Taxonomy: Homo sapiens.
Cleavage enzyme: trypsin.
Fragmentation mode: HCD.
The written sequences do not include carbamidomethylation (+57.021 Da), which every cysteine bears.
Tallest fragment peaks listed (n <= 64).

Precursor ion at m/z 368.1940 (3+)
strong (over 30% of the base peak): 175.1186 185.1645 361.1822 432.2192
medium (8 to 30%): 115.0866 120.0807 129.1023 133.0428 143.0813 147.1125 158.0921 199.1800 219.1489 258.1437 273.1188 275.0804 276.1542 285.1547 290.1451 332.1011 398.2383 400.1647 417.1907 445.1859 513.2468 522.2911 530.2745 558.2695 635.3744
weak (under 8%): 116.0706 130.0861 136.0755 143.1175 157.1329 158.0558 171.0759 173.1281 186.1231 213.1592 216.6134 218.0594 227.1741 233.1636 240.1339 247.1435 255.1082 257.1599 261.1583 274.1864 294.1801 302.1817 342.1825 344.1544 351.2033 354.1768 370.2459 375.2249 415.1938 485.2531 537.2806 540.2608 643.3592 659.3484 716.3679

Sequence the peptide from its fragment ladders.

With a charge of 3+, the precursor at m/z 368.1940 amounts to 1101.560 Da as a neutral molecule.

y ions: C-terminus first, starting mass water plus a proton (19.018):
y1 175.1186: +156.1008 = R
y2 290.1451: +115.0265 = D
y3 361.1822: +71.0371 = A
y4 432.2192: +71.0370 = A
y? 659.3484: +227.1292 = a gap that could be A + R, or L/I + N, or Q + V
y? 716.3679: +57.0195 = G
MH+ minus the last y ion: 386.20 = an open gap

Starting from a proton (1.007), the b series reads from the N-terminus:
b2 227.1741: +226.1668 = tentatively L/I + L/I
b? 558.2695: +331.0954 = an open gap

Across the two ladders, b 227.1741 to the complement of y 716.3679: 160.03 = C(+57.02)
Across the two ladders, b 558.2695 to the complement of y 659.3484: 114.04 = tentatively N, or G + G
Across the two ladders, b 558.2695 to the complement of y 432.2192: 113.09 = L/I

Sequence with mass gaps: {226.1668}CG{114.04}LAADR. Read L as L or I.

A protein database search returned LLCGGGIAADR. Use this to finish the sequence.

LL weighs 226.168, for the gap of 226.1668.
GG weighs 114.043, for the gap of 114.04.
The peptide's calculated mass is 1101.560 Da.

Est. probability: 0.99
What each peak is: 175.1186 [y1], 290.1451 [y2], 361.1822 [y3], 432.2192 [y4], 216.6134 [y4++], 659.3484 [y7], 716.3679 [y8], 227.1741 [b2], 558.2695 [b6], 158.0921 [y1-NH3], 273.1188 [y2-NH3], 344.1544 [y3-NH3], 415.1938 [y4-NH3], 540.2608 [b6-H2O], 199.1800 [a2], 530.2745 [a6], 115.0866 [internal-AA-CO], 143.0813 [internal-AA], 218.0594 [internal-CG], 275.0804 [internal-CGG], 285.1547 [internal-GGGI], 332.1011 [internal-CGGG], 133.0428 [C(cam) immonium]